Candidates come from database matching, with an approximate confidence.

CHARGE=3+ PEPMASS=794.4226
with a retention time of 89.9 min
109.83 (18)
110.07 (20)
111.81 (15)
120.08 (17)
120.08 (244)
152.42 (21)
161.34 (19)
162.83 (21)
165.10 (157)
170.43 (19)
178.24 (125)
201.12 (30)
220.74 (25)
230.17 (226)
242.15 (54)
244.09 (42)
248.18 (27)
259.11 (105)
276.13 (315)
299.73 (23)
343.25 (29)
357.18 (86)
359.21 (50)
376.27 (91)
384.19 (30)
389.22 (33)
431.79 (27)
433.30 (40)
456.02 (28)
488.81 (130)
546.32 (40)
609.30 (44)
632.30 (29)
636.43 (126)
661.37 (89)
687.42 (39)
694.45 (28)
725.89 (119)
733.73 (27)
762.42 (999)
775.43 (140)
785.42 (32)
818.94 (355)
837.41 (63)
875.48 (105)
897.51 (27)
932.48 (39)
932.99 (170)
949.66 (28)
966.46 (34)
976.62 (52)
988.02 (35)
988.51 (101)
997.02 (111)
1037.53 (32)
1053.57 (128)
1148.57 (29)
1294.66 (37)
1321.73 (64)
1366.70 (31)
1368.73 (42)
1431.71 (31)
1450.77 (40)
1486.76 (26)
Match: FQIQDISVETEDNK[TMT6plex]EK[TMT6plex], probability 0.99
Formula: C98[13C]8H171N23[15N]2O36
Theoretical neutral mass: 2380.2528 Da
Error: -2.9 ppm
Explained intensity: 55%
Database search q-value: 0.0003
Precursor neutral mass: 2380.246 Da
Peak identities: 376.27 = y1, 431.79 = y3²⁺, 976.62 = y4, 488.81 = y4²⁺, 546.32 = y5²⁺, 1321.73 = y7, 661.37 = y7²⁺, 1450.77 = y8, 725.89 = y8²⁺, 775.43 = y9²⁺, 818.94 = y10²⁺, 875.48 = y11²⁺, 932.99 = y12²⁺, 997.02 = y13²⁺, 1053.57 = y14²⁺, 276.13 = b2, 389.22 = b3, 632.30 = b5, 988.02 = y13-H2O²⁺, 988.51 = y13-NH3²⁺, 259.11 = b2-NH3, 201.12 = internal IS, 242.15 = internal QI, 244.09 = internal QD, 357.18 = internal IQD, 120.08 = F immonium, 230.17 = tag ion

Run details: The analysed material came from Felis catus. Experimental condition: material: kidney cortex. Proteins were digested with trypsin. Instrument for these spectra: Orbitrap Fusion Lumos.